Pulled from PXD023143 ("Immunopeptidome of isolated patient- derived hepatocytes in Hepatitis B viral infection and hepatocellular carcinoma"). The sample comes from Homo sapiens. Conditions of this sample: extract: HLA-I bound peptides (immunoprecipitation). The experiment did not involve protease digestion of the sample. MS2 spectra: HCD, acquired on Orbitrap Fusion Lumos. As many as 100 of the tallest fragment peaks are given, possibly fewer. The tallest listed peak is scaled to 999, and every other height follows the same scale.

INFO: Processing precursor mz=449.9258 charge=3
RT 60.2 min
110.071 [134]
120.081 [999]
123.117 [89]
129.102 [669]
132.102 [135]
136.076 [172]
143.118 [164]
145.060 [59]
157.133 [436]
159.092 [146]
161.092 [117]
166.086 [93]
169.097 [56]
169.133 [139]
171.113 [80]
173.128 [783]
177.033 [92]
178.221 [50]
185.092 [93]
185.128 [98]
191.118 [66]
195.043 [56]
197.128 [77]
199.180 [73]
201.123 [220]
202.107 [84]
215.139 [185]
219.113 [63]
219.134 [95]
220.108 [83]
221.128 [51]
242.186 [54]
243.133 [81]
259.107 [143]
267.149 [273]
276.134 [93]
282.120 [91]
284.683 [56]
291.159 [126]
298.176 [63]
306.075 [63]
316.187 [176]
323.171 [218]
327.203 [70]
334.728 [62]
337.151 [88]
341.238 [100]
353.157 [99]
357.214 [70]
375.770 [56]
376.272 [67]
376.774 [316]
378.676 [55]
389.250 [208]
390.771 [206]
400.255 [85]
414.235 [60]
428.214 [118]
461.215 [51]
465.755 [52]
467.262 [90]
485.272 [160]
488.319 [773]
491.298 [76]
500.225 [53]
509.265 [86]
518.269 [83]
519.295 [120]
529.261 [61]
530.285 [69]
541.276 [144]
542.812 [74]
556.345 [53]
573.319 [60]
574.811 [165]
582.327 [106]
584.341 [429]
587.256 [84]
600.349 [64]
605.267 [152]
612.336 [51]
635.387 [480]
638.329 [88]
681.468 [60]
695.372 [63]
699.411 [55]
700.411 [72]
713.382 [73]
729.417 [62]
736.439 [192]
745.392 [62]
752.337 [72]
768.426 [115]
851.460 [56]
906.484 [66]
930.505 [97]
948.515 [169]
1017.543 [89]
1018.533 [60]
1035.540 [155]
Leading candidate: AIKSPDTFVRTI (prob. 99%)
Chemical formula: C61H102N16O18 | Precursor mass error: -0.2 ppm | Matched intensity: 37% | Bond coverage: 9 of 11 | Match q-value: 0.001 | Source protein: Electron transfer flavoprotein subunit alpha, mitochondrial (ETFA, P13804) | Location: 137-148 | Species: Homo sapiens | Neutral mass: 1346.756 Da | Order not fixed by the main ion series: A1-I2, R10-T11
Assigned peaks: y1 132.102; y3 389.250; y4 488.319; y5 635.387; y6 736.439; y7 851.460; y8 948.515; y9 1035.540; y10++ 582.327; b2 185.128; b4 400.255; b6 612.336; b7 713.382; y2-H2O 215.139; y8-H2O 930.505; y8-H2O++ 465.755; y9-H2O 1017.543; y10-H2O++ 573.319; b7-H2O 695.372; a2 157.133; a6 584.341; int. KSPD 428.214; F immonium 120.081